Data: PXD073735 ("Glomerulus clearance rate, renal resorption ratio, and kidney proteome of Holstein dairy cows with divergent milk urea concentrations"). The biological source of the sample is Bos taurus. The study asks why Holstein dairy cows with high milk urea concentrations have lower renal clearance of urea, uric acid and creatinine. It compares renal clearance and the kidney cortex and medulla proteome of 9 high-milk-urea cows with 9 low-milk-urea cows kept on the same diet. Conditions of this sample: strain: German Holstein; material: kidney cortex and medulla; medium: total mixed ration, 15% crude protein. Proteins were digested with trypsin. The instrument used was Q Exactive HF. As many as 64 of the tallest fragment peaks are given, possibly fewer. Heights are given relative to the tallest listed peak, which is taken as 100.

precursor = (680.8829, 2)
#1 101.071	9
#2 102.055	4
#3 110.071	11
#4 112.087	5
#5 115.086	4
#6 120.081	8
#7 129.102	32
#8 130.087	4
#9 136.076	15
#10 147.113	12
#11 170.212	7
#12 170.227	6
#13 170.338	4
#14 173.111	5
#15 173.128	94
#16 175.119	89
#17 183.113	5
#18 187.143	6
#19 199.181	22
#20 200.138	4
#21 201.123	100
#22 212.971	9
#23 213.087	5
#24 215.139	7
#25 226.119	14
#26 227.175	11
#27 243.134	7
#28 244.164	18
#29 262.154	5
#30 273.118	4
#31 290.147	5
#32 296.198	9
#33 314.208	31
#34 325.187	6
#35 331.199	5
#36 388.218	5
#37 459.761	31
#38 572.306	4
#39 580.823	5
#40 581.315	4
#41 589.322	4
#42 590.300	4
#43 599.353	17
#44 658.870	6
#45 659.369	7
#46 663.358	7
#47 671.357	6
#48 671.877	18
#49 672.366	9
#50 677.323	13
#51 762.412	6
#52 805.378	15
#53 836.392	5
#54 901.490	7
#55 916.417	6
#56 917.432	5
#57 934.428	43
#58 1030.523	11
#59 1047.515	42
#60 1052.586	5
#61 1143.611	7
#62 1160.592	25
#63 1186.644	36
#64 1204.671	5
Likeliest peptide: VTLEYRPVIDR
Confidence in the match: 98%
Mods: none | Molecular formula: C61H101N17O18 | Monoisotopic mass: 1359.7510 Da | Error: +0.1 ppm | Bond coverage: 6 of 10 | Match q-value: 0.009 | Observed mass: 1359.751 Da | Order not shown by the fragments: V1-T2, Y5-R6, P7-I9
Peak labels: 102.055 E immonium, 112.087 R-NH3 immonium, 136.076 Y immonium, 173.128 a(2), 175.119 y(1), 183.113 b(2)-H2O, 187.143 internal-TL-CO, 201.123 b(2), 215.139 internal-TL, 243.134 internal-LE, 273.118 y(2)-NH3, 290.147 y(2), 296.198 b(3)-H2O, 314.208 b(3), 459.761 y(7)^2, 572.306 y(9)-NH3^2, 580.823 y(9)^2, 599.353 y(5), 671.877 p-H2O^2, 672.366 p-NH3^2, 762.412 b(6), 901.490 y(7)-NH3, 1030.523 y(8)-NH3, 1143.611 y(9)-NH3, 1186.644 b(10)